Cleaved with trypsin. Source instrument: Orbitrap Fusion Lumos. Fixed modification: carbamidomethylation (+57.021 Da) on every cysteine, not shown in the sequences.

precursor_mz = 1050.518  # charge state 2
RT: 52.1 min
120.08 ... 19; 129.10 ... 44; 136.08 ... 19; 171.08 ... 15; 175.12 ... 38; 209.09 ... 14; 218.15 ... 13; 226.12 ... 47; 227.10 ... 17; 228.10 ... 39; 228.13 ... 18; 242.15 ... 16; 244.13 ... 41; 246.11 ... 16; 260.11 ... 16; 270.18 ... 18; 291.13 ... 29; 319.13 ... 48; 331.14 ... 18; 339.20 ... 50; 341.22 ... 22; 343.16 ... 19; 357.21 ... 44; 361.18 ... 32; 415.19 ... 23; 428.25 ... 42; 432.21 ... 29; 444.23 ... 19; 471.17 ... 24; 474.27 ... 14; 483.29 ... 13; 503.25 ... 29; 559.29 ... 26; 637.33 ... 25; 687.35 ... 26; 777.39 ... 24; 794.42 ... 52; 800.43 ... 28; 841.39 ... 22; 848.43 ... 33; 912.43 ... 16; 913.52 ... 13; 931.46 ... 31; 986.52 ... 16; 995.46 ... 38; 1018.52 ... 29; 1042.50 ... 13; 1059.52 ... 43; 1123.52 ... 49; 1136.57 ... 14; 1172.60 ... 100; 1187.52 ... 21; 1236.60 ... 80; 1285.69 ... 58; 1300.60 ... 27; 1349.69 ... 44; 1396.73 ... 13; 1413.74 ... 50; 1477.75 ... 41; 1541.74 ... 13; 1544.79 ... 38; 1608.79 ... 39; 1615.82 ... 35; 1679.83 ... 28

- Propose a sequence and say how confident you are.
    DKLAMQIIQM(+15.99)AGM(+15.99)YLGER (very strong)

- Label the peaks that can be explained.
  136.08: immonium Y | 175.12: y1 | 226.12: b2-H2O | 227.10: b2-NH3 | 244.13: b2 | 331.14: AMQ internal | 339.20: b3-H2O | 357.21: b3 | 361.18: y3 | 428.25: b4 | 444.23: LAMQ internal | 474.27: y4 | 483.29: QIIQ internal | 559.29: b5 | 637.33: y5 | 687.35: b6 | 777.39: y7-CH4SO | 800.43: b7 | 841.39: y7 | 848.43: y8-CH4SO | 912.43: y8 | 913.52: b8 | 995.46: y9-CH4SO | 1018.52: prec-CH4SO^2 | 1123.52: y10-CH4SO | 1187.52: y10 | 1236.60: y11-CH4SO | 1300.60: y11 | 1349.69: y12-CH4SO | 1477.75: y13-CH4SO | 1541.74: y13 | 1608.79: y14-CH4SO | 1679.83: y15-CH4SO

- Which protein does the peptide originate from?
  DUF4840 domain-containing protein (CLI71_02015, A0A2A6EIA7), residues 166 to 183 (other genes whose proteins hold it: 7).

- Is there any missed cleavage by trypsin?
  After K2; 1 in total.

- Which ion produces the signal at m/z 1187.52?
  m/z: 1187.52 | Ion: y10 | Description: the last 10 residues (QMAGMYLGER), charge 1+